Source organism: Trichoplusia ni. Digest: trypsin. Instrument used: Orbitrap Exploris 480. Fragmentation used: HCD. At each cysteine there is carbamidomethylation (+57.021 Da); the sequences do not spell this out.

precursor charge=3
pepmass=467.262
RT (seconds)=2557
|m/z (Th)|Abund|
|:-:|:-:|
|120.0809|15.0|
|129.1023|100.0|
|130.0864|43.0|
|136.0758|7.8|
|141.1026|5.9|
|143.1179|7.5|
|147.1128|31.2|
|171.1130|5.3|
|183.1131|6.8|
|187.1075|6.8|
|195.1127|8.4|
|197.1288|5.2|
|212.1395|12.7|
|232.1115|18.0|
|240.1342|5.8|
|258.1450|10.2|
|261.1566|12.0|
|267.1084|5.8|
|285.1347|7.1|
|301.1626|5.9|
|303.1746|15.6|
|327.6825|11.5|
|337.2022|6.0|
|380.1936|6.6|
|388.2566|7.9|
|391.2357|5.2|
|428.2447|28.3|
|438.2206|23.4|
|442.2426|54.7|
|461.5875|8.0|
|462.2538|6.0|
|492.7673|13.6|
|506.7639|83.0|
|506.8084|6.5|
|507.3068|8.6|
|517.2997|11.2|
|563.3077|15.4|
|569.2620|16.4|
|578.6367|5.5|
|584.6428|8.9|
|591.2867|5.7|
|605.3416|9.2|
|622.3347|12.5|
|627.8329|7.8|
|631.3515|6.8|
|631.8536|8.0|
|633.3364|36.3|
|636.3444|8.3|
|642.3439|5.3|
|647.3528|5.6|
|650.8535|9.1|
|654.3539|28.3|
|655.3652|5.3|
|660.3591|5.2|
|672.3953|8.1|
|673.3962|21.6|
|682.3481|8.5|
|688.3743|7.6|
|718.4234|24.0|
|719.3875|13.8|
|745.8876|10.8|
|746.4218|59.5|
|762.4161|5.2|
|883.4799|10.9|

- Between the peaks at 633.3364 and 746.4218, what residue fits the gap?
  Delta = 113.0854; match: leucine or isoleucine (L/I) (residue mass 113.0841).

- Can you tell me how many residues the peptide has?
  It contains 11 residues.

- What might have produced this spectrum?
  VTREFIHEIQK 99%

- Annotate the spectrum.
  147.1128 y1, 388.2566 y3, 517.2997 y4, 654.3539 y5, 327.6825 y5++, 650.8535 y10++, 633.3364 b5, 746.4218 b6, 883.4799 b7, 442.2426 b7++, 506.7639 b8++, 563.3077 b9++, 129.1023 y1-H2O, 130.0864 y1-NH3, 258.1450 y2-NH3, 636.3444 y5-H2O, 642.3439 y10-NH3++, 183.1131 b2-H2O, 605.3416 a5, 718.4234 a6, 461.5875 prec-NH3+++, 267.1084 internal HE, 380.1936 internal IHE, 120.0809 imm F

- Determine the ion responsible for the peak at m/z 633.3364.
  m/z 633.3364 is b5: the first 5 residues (VTREF), charge 1+.

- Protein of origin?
  Unconventional myosin-Va isoform X1 (LOC113499869, A0A7E5W6V9), residues 1757 to 1767.

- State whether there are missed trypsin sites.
  1 (after R3).

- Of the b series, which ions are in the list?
  b5, b6, b7, b8 and b9.